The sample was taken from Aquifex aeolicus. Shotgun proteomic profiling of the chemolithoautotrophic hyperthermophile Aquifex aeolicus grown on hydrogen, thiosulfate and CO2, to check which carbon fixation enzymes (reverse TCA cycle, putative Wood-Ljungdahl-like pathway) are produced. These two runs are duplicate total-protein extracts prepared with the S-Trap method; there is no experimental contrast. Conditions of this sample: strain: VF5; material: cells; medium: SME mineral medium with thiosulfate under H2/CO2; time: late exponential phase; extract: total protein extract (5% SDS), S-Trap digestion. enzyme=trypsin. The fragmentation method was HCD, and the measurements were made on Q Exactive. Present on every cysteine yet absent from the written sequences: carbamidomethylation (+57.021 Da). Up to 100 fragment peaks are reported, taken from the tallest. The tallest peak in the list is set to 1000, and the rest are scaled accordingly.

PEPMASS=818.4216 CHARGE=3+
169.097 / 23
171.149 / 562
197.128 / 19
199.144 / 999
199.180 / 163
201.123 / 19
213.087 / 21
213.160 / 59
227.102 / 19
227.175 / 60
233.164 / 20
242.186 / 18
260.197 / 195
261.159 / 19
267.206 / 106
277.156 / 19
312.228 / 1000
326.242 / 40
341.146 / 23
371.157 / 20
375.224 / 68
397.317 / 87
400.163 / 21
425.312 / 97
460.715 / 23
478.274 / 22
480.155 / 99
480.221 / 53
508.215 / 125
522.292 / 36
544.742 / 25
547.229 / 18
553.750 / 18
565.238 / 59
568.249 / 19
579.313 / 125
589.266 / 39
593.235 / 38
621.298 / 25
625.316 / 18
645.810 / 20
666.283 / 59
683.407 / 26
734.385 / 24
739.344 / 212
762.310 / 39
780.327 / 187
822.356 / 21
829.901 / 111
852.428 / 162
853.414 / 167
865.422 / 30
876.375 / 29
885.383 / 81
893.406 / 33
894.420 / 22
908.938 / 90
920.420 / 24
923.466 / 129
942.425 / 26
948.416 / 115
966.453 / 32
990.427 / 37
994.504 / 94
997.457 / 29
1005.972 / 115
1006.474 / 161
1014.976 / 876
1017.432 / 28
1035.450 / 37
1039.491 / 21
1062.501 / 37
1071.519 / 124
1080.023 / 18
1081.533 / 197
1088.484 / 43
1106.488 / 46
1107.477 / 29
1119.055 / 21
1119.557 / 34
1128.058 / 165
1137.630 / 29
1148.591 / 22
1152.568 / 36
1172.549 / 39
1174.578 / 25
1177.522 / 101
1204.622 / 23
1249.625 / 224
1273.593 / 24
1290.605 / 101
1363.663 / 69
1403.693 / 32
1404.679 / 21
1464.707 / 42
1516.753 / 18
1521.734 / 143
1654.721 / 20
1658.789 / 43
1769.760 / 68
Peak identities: 260.197: y2; 375.224: y3; 522.292: y4; 579.313: y5; 739.344: y6; 852.428: y7; 923.466: y8; 994.504: y9; 1081.533: y10; 1152.568: y11; 1249.625: y12; 625.316: y12²⁺; 1363.663: y13; 1464.707: y14; 1521.734: y15; 1658.789: y16; 829.901: y16²⁺; 865.422: y17²⁺; 908.938: y18²⁺; 966.453: y19²⁺; 1014.976: y20²⁺; 1071.519: y21²⁺; 1128.058: y22²⁺; 199.144: b2; 312.228: b3; 425.312: b4; 1204.622: b12; 242.186: y2-H2O; 1005.972: y20-H2O²⁺; 1119.055: y22-H2O²⁺; 171.149: a2; 397.317: a4; 169.097: int(PA); 199.180: int(LI-CO); 213.087: int(PD); 213.160: int(VL); 227.175: int(LI); 326.242: int(VLI); 371.157: int(PDSA); 480.155: int(CGFD); 508.215: int(PDSAH); 565.238: int(PDSAHG); 1006.474: y20-H2O²⁺+i; 1119.557: y22-H2O²⁺+i
Sequences that fit:
  VVLIPDSAHGTNPASAAICGFDIK (99%)
Modifications: only the fixed ones | Intensity explained: 76% | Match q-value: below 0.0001 | Protein: Probable glycine dehydrogenase (decarboxylating) subunit 2 (gcvPB, O67740) | Taxon: Aquifex aeolicus